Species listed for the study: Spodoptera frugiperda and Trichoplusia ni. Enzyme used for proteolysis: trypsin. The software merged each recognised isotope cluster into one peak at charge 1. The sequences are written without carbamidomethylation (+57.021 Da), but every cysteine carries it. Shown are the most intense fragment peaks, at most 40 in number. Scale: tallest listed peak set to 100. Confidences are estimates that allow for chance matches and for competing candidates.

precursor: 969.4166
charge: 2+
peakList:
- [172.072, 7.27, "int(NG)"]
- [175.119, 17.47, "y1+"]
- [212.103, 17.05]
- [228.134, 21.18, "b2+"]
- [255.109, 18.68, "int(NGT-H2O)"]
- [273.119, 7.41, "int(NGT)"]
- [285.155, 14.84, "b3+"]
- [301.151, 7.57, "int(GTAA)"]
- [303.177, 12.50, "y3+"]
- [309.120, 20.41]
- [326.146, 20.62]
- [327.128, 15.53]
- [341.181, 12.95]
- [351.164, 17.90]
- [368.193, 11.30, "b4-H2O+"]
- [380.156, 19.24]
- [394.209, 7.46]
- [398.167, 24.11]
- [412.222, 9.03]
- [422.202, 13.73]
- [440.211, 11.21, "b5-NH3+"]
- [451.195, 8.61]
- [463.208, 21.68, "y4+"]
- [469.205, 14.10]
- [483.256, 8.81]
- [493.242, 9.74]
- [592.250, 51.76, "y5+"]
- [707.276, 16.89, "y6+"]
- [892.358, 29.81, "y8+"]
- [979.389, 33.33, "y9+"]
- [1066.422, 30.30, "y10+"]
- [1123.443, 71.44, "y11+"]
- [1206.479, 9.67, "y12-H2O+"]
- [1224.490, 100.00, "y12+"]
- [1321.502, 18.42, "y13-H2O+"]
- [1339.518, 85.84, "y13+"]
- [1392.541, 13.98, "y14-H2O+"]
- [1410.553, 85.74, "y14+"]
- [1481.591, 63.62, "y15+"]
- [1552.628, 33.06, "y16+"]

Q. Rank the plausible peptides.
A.
  LNGTAAADTGSSGQDECGAR, 0.99